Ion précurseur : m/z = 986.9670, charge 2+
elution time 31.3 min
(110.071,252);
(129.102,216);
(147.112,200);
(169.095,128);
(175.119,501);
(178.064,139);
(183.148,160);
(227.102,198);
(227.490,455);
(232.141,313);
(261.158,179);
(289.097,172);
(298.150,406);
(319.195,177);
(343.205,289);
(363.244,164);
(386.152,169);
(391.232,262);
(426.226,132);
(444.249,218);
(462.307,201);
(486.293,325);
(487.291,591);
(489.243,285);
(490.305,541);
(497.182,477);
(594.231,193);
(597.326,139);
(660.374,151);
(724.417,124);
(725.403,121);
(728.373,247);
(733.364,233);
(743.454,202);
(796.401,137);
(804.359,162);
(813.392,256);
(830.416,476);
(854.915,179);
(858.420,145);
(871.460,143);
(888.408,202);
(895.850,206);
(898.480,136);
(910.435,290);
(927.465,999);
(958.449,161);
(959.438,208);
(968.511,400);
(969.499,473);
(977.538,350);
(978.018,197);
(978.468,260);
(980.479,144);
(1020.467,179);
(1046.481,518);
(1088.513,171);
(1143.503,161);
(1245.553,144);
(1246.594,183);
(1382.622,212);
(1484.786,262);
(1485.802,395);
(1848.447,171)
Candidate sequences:
1. GVSTVFHC(+57.02)ASPPPFNNNK [99%]
PTMs: carbamidomethylation on C8; Calculated mass: 1971.9261 Da; Precursor error: -3.4 ppm; Intensity explained: 35%; Backbone bonds with an ion: 12 of 17; Neutral mass: 1971.919 Da
Peak labels: 110.071 imm. H | 129.102 a2 | 147.112 y1 | 261.158 y2 | 444.249 b5 | 489.243 y4 | 728.373 b7 | 733.364 y6 | 813.392 y7-NH3 | 830.416 y7 | 888.408 b8 | 910.435 y8-NH3 | 927.465 y8 | 958.449 y17²⁺ | 959.438 b9 | 978.468 prec-NH3²⁺ | 1046.481 b10 | 1143.503 b11 | 1245.553 y11 | 1382.622 y12

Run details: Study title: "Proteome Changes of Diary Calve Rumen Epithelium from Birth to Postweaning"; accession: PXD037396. The sample was taken from Bos taurus. Recorded for this sample: strain: Holstein; material: rumen epithelium. Enzymatic digestion was performed using trypsin. The fragmentation method was HCD, and the measurements were made on Q Exactive HF.